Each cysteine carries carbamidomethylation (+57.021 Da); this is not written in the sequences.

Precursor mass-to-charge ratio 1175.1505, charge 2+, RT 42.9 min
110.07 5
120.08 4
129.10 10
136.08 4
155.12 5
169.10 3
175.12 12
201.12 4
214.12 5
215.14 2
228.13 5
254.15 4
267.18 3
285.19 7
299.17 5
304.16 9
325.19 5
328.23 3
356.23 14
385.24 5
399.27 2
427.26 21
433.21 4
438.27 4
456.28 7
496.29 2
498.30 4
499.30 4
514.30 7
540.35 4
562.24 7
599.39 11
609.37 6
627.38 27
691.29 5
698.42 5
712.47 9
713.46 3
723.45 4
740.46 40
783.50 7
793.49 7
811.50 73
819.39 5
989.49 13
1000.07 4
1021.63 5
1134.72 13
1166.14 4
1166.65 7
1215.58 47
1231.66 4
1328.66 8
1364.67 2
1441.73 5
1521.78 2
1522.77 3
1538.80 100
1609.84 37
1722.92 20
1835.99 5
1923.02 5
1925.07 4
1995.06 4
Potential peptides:
1) KGVAASLLAPLLPEGIKEEEER | 99%
Calculated mass: 2348.2951 Da; Species: Homo sapiens; Measured neutral mass: 2348.286 Da
Assigned peaks: 1538.80: y13; 811.50: b9; 1215.58: y10; 740.46: b8; 1609.84: y14; 627.38: b7; 427.26: b5; 1722.92: y15; 356.23: b4; 1134.72: b12; 989.49: y8; 175.12: y1; 599.39: a7; 712.47: a8; 304.16: y2; 1328.66: y11; 514.30: b6; 562.24: y4; 793.49: b9-H2O; 285.19: b3; 783.50: a9; 1166.65: prec-NH3^2; 609.37: b7-H2O; 1923.02: y17; 819.39: y6; 691.29: y5; 228.13: GVA internal; 385.24: ASLL internal; 1021.63: b11; 1441.73: y12; 1835.99: y16; 299.17: GVAA internal; 201.12: SL internal; 433.21: y3; 1166.14: prec-H2O^2; 169.10: b2-NH3; 267.18: b3-H2O; 328.23: a4; 399.27: a5; 496.29: b6-H2O; 1521.78: y13-NH3

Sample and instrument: The sample under study is from Homo sapiens. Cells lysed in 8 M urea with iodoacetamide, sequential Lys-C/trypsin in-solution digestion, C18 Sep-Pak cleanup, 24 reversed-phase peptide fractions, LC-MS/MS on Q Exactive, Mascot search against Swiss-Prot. Fragmentation technique: HCD.